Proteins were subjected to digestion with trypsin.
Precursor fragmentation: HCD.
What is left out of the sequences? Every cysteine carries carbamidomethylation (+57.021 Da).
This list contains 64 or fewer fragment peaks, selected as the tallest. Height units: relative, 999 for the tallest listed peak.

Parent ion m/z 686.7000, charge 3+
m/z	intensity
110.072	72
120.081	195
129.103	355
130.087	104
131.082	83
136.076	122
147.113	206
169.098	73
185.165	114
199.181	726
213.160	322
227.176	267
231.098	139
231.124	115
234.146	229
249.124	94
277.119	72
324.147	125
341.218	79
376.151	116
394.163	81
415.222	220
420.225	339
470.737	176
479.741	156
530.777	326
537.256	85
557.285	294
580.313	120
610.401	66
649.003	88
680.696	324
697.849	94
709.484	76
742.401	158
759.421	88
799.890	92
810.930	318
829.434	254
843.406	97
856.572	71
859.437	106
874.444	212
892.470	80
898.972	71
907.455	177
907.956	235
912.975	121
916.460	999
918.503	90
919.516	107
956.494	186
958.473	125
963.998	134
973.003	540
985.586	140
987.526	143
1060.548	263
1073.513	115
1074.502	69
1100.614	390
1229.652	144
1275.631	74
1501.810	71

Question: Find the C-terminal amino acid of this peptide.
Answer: That is lysine (K).

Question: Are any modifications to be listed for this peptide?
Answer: Negative.

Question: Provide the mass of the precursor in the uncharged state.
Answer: The calculation (m/z − 1.00728) × 3 returns 2057.078 Da.

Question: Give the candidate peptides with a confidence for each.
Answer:
1. ILNLRVFEDESGKHWSK, probability 99%

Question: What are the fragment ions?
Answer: H immonium = 110.072, F immonium = 120.081, y1-H2O = 129.103, y1-NH3 = 130.087, y1 = 147.113, a2 = 199.181, b2 = 227.176, y2 = 234.146, int(FE-CO) = 249.124, int(FE) = 277.119, int(HW) = 324.147, b3 = 341.218, y7++ = 415.222, y3 = 420.225, y8-H2O++ = 470.737, y8++ = 479.741, y9++ = 537.256, y4 = 557.285, b5 = 610.401, y16+++ = 649.003, precursor-H2O+++ = 680.696, y6 = 742.401, b14-H2O++ = 810.930, y7 = 829.434, y14++ = 859.437, y15-H2O++ = 907.455, y15-NH3++ = 907.956, b15++ = 912.975, y15++ = 916.460, b16++ = 956.494, y8 = 958.473, y16-H2O++ = 963.998, y16++ = 973.003, b8 = 985.586, y9 = 1073.513, b9 = 1100.614, b10 = 1229.652, b13 = 1501.810